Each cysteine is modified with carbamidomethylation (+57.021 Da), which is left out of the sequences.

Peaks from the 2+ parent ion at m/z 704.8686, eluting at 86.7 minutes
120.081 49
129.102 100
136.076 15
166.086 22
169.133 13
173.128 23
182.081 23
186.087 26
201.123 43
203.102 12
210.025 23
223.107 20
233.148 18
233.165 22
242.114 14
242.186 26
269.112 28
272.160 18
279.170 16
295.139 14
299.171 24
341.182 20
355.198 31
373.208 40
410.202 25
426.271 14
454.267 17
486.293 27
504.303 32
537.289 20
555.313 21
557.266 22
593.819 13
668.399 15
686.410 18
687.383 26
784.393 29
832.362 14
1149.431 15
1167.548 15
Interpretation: IKICSPDKMIGF
Confidence in the match: 90%
Alternative assignments: n/a
Mods: only the fixed ones | Formula: C63H105N15O17S2 | Residues whose order the peaks leave open: I1-K2, I3-I10
Ions assigned:
166.09,y1
223.11,y2
1167.55,y10
242.19,b2
593.82,b10++
120.08,immonium F

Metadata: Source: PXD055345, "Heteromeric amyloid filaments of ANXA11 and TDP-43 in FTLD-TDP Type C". The biological source of the sample is Homo sapiens. Sample details: material: prefrontal cortex, sarkosyl-insoluble filament extract; clinical group: FTLD-TDP type C; extract: sarkosyl-insoluble, chymotrypsin digest; fraction: 2. The digest was prepared with chymotrypsin. Instrument used: Q Exactive Plus. Fragmentation used: HCD.